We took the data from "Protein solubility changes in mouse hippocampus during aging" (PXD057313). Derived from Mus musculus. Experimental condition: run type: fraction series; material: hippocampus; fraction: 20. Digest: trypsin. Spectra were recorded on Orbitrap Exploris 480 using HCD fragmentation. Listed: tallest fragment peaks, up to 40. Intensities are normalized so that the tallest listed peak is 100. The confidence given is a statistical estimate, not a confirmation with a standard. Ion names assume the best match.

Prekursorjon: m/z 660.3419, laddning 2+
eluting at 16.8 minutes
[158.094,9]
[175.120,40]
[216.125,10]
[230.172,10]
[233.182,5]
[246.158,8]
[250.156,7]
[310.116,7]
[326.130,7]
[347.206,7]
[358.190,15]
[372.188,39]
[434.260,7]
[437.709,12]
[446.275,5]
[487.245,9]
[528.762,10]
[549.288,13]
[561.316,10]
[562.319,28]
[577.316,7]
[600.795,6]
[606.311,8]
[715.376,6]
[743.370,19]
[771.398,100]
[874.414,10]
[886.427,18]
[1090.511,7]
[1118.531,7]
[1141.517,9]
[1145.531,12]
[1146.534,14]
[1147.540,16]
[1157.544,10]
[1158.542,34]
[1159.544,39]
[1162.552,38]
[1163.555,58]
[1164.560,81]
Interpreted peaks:
175.120: y(1)
246.158: y(2)
347.206: y(3)
446.275: y(4)
577.316: y(5)
771.398: y(7)
886.427: y(8)
434.260: b(1)
549.288: b(2)
606.311: b(3)
743.370: b(4)
372.188: b(4)^2
874.414: b(5)
437.709: b(5)^2
487.245: b(6)^2
158.094: y(1)-17
528.762: b(7)-18^2
715.376: a(4)
310.116: internal DGH
326.130: internal GHM
Top hit: [TMTpro]-EDGHMVTAR, 99%
PTMs: a TMTpro tag on the N-terminus
Chemical formula: C48[13C]7H91N15[15N]2O18S
Backbone bonds with an ion: 8 of 8
Protein: Mitochondrial amidoxime reducing component 2 (Mtarc2, Q922Q1)
Position in protein: 98-106
Taxon: Mus musculus
Observed mass: 1318.669 Da
Stretches of unproven order: none